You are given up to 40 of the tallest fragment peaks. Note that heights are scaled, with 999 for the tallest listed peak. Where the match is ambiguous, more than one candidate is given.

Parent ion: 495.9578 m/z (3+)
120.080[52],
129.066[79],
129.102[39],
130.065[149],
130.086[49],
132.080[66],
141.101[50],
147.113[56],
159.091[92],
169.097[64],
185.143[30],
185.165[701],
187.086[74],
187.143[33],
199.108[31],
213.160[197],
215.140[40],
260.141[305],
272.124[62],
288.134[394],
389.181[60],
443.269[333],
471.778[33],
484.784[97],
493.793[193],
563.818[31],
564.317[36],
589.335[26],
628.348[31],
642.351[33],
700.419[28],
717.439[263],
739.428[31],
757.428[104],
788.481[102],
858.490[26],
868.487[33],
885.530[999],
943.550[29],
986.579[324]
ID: VITWTPAPRIGFK, 99%
Elemental formula: C72H112N18O16 | Monoisotopic mass: 1484.8504 Da | Error: +0.8 ppm | Cleavages seen: 6 of 12 | Protein: Fibronectin (FN1, P02751) | Location: 1104-1116 | Neutral mass: 1484.852 Da
Annotated peaks:
- 120.080: F immonium
- 129.102: y1-18
- 130.086: y1-17
- 141.101: int(PA-28)
- 147.113: y1
- 159.091: W immonium
- 169.097: int(PA)
- 185.165: a2
- 187.143: int(IT-28)
- 199.108: int(TP)
- 213.160: b2
- 215.140: int(IT)
- 260.141: int(TW-28)
- 288.134: int(TW)
- 389.181: int(TWT)
- 443.269: y8^2+
- 484.784: y9-18^2+
- 493.793: y9^2+
- 628.348: y11-18^2+
- 700.419: y6-17
- 717.439: y6
- 788.481: y7
- 885.530: y8
- 986.579: y9

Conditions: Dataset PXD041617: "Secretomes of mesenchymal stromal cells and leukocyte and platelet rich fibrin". Organism of origin: Homo sapiens. Proteins were cut into peptides with trypsin. For these measurements the instrument was LTQ Orbitrap Elite and fragmentation was done by HCD.